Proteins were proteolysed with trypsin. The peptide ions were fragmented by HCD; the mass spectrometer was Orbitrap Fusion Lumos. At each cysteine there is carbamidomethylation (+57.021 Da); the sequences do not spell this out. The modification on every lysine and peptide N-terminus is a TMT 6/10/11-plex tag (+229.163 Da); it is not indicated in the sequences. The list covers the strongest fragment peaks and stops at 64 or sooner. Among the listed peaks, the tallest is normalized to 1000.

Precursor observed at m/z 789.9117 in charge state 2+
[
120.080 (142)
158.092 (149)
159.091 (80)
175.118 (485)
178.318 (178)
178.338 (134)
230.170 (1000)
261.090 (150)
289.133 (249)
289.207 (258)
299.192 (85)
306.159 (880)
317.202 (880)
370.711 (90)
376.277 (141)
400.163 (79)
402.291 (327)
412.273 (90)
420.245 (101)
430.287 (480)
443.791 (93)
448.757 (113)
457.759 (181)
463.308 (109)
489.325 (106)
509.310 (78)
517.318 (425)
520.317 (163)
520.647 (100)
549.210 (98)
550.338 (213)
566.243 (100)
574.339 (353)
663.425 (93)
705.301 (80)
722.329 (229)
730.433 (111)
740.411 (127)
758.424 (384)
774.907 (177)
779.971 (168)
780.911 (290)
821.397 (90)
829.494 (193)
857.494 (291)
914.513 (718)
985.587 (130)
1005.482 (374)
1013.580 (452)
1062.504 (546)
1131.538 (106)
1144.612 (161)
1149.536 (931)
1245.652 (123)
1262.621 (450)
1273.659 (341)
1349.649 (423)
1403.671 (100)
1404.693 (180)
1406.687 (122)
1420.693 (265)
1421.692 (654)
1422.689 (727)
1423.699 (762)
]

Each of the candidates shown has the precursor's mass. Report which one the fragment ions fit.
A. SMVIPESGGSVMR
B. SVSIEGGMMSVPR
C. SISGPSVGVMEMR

C fits best.

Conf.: 0.99
Fragment annotation: y(1)-NH3 at 158.092 | y(1) at 175.118 | intact tag at 230.170 | int. ME at 261.090 | y(2)-NH3 at 289.133 | a(1) at 289.207 | y(2) at 306.159 | b(1) at 317.202 | a(2) at 402.291 | b(2)-H2O at 412.273 | b(2) at 430.287 | a(3) at 489.325 | b(3) at 517.318 | y(4)-NH3 at 549.210 | y(4) at 566.243 | b(4) at 574.339 | y(6)-NH3 at 705.301 | y(6) at 722.329 | a(6) at 730.433 | b(6)-H2O at 740.411 | b(6) at 758.424 | parent-H2O++ at 780.911 | y(7) at 821.397 | a(7) at 829.494 | b(7) at 857.494 | b(8) at 914.513 | a(9) at 985.587 | y(9) at 1005.482 | b(9) at 1013.580 | y(10) at 1062.504 | b(10) at 1144.612 | y(11) at 1149.536 | y(12) at 1262.621 | b(11) at 1273.659 | b(12) at 1404.693